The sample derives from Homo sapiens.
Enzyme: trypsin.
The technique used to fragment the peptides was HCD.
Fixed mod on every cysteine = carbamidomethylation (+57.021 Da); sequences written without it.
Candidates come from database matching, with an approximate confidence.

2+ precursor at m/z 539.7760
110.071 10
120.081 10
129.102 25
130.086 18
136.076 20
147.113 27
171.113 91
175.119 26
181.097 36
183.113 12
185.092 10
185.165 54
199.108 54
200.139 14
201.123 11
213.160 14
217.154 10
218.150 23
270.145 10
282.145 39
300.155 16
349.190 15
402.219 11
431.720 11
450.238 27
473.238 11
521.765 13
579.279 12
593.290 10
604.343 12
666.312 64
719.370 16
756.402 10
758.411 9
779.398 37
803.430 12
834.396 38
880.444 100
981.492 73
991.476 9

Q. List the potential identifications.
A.
  PTTLSETMAK	99%

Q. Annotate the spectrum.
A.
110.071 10 unassigned
120.081 10 unassigned
129.102 25 y1-18
130.086 18 y1-17
136.076 20 unassigned
147.113 27 y1
171.113 91 a2
175.119 26 unassigned
181.097 36 b2-18
183.113 12 unassigned
185.092 10 unassigned
185.165 54 unassigned
199.108 54 b2
200.139 14 y2-18
201.123 11 y2-17
213.160 14 unassigned
217.154 10 unassigned
218.150 23 y2
270.145 10 unassigned
282.145 39 b3-18
300.155 16 b3
349.190 15 y3
402.219 11 unassigned
431.720 11 y8-18^2
450.238 27 y4
473.238 11 unassigned
521.765 13 unassigned
579.279 12 y5
593.290 10 unassigned
604.343 12 unassigned
666.312 64 y6
719.370 16 unassigned
756.402 10 unassigned
758.411 9 unassigned
779.398 37 y7
803.430 12 unassigned
834.396 38 unassigned
880.444 100 y8
981.492 73 y9
991.476 9 unassigned

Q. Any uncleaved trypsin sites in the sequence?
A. None.